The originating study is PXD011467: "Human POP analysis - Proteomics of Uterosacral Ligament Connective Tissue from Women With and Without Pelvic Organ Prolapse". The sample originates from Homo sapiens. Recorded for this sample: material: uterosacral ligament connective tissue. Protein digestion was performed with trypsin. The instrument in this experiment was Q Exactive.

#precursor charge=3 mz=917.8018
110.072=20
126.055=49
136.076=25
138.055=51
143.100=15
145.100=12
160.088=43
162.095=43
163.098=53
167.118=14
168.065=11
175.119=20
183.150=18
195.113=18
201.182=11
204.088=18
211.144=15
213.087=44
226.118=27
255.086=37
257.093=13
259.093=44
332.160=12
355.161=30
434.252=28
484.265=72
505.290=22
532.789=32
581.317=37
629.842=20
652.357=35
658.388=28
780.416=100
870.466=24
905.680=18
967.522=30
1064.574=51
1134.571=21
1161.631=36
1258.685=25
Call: [+304.2054]-EAFQPQEPDFPPPPPDLEQLR 99%
Formula: C119[13C]7H187N30[15N]O38
Error: -0.8 ppm
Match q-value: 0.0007
Protein's organism: Homo sapiens
Stretches of unproven order: P5-E7, P8-F10, P15-D16, L17-L20
Identified fragments: 167.118 [PP-CO internal], 175.119 [y_1], 195.113 [PP internal], 213.087 [PD internal], 226.118 [QP internal], 355.161 [PQE internal], 434.252 [b_1], 484.265 [y_8²⁺], 505.290 [b_2], 532.789 [y_9²⁺], 581.317 [y_10²⁺], 629.842 [y_11²⁺], 652.357 [b_3], 658.388 [y_5], 780.416 [b_4], 870.466 [y_7], 967.522 [y_8], 1064.574 [y_9], 1134.571 [b_7], 1161.631 [y_10], 1258.685 [y_11]